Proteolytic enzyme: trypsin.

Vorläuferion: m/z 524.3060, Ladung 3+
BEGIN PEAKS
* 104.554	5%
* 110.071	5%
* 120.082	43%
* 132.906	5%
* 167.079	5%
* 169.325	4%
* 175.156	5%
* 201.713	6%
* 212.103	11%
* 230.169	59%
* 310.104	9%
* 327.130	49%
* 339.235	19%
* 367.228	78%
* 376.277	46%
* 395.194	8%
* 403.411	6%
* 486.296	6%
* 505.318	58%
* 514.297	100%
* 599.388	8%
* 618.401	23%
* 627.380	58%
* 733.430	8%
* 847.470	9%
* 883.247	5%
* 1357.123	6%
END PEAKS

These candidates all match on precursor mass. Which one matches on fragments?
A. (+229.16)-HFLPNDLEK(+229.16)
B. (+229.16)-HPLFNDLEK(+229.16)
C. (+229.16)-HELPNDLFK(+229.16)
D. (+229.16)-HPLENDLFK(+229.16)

Answer: A
Matches among the b and y ions: 8 for A, 6 for B, 2 for C and 2 for D.

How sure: 0.99
Matched peaks: {"110.071": "Imm-H", "120.082": "Imm-F", "212.103": "internal-PN", "230.169": "intact tag", "327.130": "internal-PND", "339.235": "a1", "367.228": "b1", "376.277": "y1", "505.318": "y2", "514.297": "b2", "599.388": "a3", "618.401": "y3", "627.380": "b3", "733.430": "y4", "847.470": "y5"}